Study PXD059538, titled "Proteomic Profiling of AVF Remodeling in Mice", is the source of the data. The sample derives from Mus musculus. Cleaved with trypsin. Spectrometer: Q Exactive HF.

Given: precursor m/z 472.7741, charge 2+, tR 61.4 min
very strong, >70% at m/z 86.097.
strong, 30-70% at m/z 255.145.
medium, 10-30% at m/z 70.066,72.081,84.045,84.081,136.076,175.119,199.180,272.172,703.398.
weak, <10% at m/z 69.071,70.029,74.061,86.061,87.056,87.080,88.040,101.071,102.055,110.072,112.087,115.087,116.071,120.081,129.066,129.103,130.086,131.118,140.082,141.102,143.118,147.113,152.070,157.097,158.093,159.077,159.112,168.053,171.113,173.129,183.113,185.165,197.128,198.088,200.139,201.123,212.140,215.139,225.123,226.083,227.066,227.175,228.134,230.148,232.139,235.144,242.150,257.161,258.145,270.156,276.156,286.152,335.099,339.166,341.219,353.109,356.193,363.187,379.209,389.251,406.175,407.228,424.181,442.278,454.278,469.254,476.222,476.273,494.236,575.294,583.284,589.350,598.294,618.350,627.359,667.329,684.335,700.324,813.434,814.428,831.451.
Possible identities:
#1 IQNILSEK	99%
Mass error: -0.2 ppm; Bonds covered: 7 of 7; Source protein: Serum paraoxonase/arylesterase 2 (Pon2, Q62086); Measured neutral mass: 943.534 Da; Stretches of unproven order: none
Fragment ions: 84.05 is imm E-H2O; 84.08 is imm K-NH3; 86.10 is imm L/I; 87.06 is imm N; 101.07 is imm Q; 102.06 is imm E; 129.10 is y1-H2O; 130.09 is y1-NH3; 147.11 is y1; 225.12 is b2-NH3; 242.15 is b2; 258.15 is y2-H2O; 276.16 is y2; 339.17 is b3-NH3; 341.22 is NIL internal; 356.19 is b3; 363.19 is y3; 407.23 is y7-H2O++; 476.27 is y4; 589.35 is y5; 703.40 is y6; 814.43 is y7-NH3; 831.45 is y7